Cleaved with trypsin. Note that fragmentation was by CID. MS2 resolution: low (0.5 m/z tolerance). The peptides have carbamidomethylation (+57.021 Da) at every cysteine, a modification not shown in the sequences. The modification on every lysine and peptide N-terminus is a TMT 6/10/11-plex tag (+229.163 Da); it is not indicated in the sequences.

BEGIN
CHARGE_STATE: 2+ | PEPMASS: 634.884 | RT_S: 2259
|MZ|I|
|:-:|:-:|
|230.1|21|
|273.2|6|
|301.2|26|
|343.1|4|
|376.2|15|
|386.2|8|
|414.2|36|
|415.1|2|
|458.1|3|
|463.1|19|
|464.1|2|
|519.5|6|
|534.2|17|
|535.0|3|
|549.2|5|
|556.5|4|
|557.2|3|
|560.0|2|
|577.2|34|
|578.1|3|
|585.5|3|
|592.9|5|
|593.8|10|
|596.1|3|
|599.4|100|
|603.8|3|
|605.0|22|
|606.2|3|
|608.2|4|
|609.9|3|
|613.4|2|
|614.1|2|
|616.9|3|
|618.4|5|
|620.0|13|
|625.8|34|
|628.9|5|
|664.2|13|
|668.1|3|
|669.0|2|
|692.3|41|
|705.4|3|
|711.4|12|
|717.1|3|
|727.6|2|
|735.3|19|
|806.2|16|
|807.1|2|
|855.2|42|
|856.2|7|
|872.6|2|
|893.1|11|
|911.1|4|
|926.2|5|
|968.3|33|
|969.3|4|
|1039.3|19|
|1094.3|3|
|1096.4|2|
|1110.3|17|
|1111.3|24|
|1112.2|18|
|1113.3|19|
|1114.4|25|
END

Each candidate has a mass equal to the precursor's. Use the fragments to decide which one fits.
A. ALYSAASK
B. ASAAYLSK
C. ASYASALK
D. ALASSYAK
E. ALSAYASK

A (ALYSAASK).

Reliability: 99%
Labelled peaks:
ion	m/z
y6	855.2
y5	692.3
b2	414.2
precursor-H2O^2	625.8
b3	577.2
y7	968.3
b1	301.2
y4	605.0
y2	463.1
b5	735.3
y3	534.2
b6	806.2
y1	376.2
b4	664.2
b7	893.1
a2	386.2
y6 13C	856.2
a3	549.2
y7 13C	969.3
b3 13C	578.1
y3 13C	535.0
y4 13C	606.2
y2 13C	464.1
b2 13C	415.1
b6 13C	807.1